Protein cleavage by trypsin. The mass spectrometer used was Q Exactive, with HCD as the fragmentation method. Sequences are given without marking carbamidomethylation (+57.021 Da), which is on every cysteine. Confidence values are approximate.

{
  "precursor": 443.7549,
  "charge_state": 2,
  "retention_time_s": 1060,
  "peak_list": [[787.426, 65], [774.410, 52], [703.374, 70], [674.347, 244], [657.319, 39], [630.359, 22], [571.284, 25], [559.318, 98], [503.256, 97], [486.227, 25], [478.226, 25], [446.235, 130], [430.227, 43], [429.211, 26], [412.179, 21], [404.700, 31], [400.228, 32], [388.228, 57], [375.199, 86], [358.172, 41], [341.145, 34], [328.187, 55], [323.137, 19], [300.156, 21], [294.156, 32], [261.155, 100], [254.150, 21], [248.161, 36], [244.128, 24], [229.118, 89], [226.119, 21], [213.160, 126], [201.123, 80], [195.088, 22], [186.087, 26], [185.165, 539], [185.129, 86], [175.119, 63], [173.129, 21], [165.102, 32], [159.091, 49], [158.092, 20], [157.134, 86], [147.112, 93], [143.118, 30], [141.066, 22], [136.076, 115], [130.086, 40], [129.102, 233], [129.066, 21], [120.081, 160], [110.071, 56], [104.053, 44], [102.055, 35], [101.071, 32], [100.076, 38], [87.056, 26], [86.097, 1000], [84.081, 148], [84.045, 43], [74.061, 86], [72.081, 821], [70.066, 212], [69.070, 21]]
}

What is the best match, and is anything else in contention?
{"VLDIANNK": 0.99}

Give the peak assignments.
* 72.08 = V immonium
* 84.08 = K-NH3 immonium
* 86.10 = L/I immonium
* 87.06 = N immonium
* 129.10 = y1-H2O
* 130.09 = y1-NH3
* 147.11 = y1
* 157.13 = int(IA-CO)
* 158.09 = int(AN-CO)
* 185.13 = int(IA)
* 185.17 = a2
* 186.09 = int(AN)
* 201.12 = int(LD-CO)
* 213.16 = b2
* 229.12 = int(LD)
* 244.13 = y2-NH3
* 261.16 = y2
* 300.16 = int(DIA)
* 328.19 = b3
* 358.17 = y3-NH3
* 375.20 = y3
* 429.21 = y4-NH3
* 446.24 = y4
* 559.32 = y5
* 657.32 = y6-NH3
* 674.35 = y6
* 787.43 = y7

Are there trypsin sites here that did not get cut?
Missed cleavages: none.

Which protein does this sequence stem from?
Ricin-type beta-trefoil lectin domain protein (HMP0721_0571, E6MEY8, Pseudoramibacter alactolyticus), residues 358 to 365.